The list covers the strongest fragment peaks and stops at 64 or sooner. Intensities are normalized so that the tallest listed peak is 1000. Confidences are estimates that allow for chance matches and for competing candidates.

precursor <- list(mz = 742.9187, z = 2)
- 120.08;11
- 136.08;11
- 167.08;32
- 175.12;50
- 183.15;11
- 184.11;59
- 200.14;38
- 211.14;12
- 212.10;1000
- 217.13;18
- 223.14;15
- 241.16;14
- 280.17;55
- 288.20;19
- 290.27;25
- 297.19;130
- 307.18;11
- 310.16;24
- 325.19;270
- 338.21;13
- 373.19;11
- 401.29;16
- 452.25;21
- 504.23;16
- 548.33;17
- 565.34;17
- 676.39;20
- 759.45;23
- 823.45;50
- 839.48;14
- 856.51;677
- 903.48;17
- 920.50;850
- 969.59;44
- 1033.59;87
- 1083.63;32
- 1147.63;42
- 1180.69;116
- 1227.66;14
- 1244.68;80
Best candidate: [Formyl]-LVPNIPFQM[Oxidation]LLR (strong, 90%)
Theoretical neutral mass: 1483.8221 Da | Mass error: +0.5 ppm | Matched intensity: 63% | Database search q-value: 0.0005 | Protein: Pyruvate carboxylase (SMACR_05967, A0A8S8ZUM7) | Location: 606-617 | Neutral mass: 1483.823 Da
Fragment annotation:
- 120.08;11 = imm. F
- 136.08;11 = unassigned
- 167.08;32 = unassigned
- 175.12;50 = y1
- 183.15;11 = unassigned
- 184.11;59 = unassigned
- 200.14;38 = unassigned
- 211.14;12 = unassigned
- 212.10;1000 = unassigned
- 217.13;18 = unassigned
- 223.14;15 = b2-H2O
- 241.16;14 = b2
- 280.17;55 = unassigned
- 288.20;19 = y2
- 290.27;25 = unassigned
- 297.19;130 = unassigned
- 307.18;11 = unassigned
- 310.16;24 = unassigned
- 325.19;270 = internal PNI
- 338.21;13 = b3
- 373.19;11 = internal PFQ
- 401.29;16 = y3
- 452.25;21 = b4
- 504.23;16 = unassigned
- 548.33;17 = y4
- 565.34;17 = b5
- 676.39;20 = y5
- 759.45;23 = y6-CH4SO
- 823.45;50 = y6
- 839.48;14 = unassigned
- 856.51;677 = y7-CH4SO
- 903.48;17 = y7-NH3
- 920.50;850 = y7
- 969.59;44 = y8-CH4SO
- 1033.59;87 = y8
- 1083.63;32 = y9-CH4SO
- 1147.63;42 = y9
- 1180.69;116 = y10-CH4SO
- 1227.66;14 = y10-NH3
- 1244.68;80 = y10

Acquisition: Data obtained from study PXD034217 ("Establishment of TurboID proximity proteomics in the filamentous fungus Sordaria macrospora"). The sample comes from Sordaria macrospora. Experimental condition: material: mycelium; medium: Sordaria Westergaard's medium with 50 nM biotin and 40 mg/L arginine; time: 4 days growth; treatment: biotin boost 10 µM, 30 min; extract: biotin affinity purification (Strep-Tactin). Proteins were cut into peptides with trypsin. The mass spectrometer was Q Exactive HF. Processing: isotope clusters collapsed and converted to charge 1; other peaks left as measured.